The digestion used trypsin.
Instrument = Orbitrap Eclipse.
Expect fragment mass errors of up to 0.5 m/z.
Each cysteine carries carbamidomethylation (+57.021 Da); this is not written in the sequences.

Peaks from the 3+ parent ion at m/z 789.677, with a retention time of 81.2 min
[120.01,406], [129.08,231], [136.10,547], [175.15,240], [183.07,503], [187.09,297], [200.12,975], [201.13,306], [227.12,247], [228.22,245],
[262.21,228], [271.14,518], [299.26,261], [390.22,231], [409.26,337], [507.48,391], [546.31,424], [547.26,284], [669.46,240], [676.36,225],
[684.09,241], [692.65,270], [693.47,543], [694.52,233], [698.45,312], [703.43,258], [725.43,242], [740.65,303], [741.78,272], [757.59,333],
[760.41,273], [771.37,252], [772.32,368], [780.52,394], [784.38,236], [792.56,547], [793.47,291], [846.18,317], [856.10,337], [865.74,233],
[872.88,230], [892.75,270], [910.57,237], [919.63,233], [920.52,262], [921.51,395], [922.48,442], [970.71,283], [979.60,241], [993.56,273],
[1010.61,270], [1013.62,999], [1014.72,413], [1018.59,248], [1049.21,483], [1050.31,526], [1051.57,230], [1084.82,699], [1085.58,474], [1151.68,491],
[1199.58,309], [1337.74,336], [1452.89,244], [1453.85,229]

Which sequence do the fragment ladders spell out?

Taking the precursor at m/z 789.677 with its charge of 3+, we get a neutral mass of 2366.009 Da.

The y series goes from the C-terminus, and its starting value is water plus a proton (19.018):
y1 175.15: +156.13 = R
y2 262.21: +87.06 = S
y3 409.26: +147.05 = F
y4 546.31: +137.05 = H
y5 693.47: +147.16 = F
y6 792.56: +99.09 = V
y7 921.51: +128.95 = E
y8 1050.31: +128.80 = E
y9 1151.68: +101.37 = T
y10 1337.74: +186.06 = W
y11 1452.89: +115.15 = D
Mass difference, last y ion to MH+: 914.13 = an unread stretch

Series: b; read from: N-terminus; start: a proton (1.007):
b2 200.12: +199.11 = a gap that may be A + K/Q (this step gives no order)
b3 271.14: +71.02 = A

b 271.14 plus y 1452.89 differs from the neutral mass plus two protons by 643.99 = an unread stretch

Reading, N- to C-terminus: [199.11 Da]A[643.99 Da]DWTEEVFHFSR (unresolved stretches are given as masses).

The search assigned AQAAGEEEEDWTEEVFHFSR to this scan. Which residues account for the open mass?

199.11 Da is AQ, whose residues add up to 199.096.
643.99 Da is AGEEEE, whose residues add up to 644.229.
The whole peptide comes to 2366.009 Da, against 2366.009 measured.

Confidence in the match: 0.99
Explained peaks:
120.01,imm(F)
175.15,y1
200.12,b2
262.21,y2
271.14,b3
409.26,y3
546.31,y4
669.46,y10 2+
676.36,y5-NH3 or y16 3+
693.47,y5
694.52,y5 M+1
792.56,y6
793.47,y6 M+1
856.10,y13 2+
920.52,y14 2+
921.51,y7
1013.62,y16 2+
1049.21,y17 2+
1050.31,y8
1084.82,y18 2+
1151.68,y9
1337.74,y10
1452.89,y11
1453.85,y11 M+1